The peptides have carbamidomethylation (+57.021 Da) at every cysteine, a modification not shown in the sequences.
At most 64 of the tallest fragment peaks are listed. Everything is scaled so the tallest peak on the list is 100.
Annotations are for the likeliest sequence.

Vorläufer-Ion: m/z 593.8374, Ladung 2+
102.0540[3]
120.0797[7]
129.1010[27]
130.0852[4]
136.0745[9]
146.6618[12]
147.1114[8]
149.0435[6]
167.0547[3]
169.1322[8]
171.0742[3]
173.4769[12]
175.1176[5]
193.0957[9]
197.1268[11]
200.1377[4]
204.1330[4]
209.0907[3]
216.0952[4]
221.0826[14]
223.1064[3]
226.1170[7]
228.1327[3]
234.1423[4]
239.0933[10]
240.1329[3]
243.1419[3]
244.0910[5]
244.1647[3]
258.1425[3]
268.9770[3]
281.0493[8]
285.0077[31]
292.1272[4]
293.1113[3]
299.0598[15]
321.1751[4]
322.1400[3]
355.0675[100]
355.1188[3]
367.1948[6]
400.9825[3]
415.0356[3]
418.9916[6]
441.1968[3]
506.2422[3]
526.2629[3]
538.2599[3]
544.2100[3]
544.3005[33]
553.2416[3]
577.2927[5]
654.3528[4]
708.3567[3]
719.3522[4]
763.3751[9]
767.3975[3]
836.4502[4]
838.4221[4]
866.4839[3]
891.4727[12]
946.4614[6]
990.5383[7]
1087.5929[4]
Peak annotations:
mz,ion
147.1114,y1
234.1423,y2
321.1751,y3
763.3751,y7
891.4727,y8
990.5383,y9
1087.5929,y10
544.3005,y10²⁺
197.1268,b2
866.4839,b8
129.1010,y1-H2O
130.0852,y1-NH3
169.1322,a2
What it could be:
1) VPVKDVIDSSK (99%)
PTMs: none
Chemical formula: C52H91N13O18
Monoisotopic mass: 1185.6605 Da
Precursor error: -0.2 ppm
Explained intensity: 26%
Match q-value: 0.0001
Protein's organism: Labeo rohita
Measured neutral mass: 1185.660 Da
Stretches of unproven order: D5-D8

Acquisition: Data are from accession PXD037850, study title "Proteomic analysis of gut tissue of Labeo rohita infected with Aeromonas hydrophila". Derived from Labeo rohita. The sample: material: intestine tissue; treatment: vehicle (PBS injection); time: 48 hours post infection. The proteins were cleaved with trypsin. Fragmentation: HCD; instrument: Orbitrap Fusion.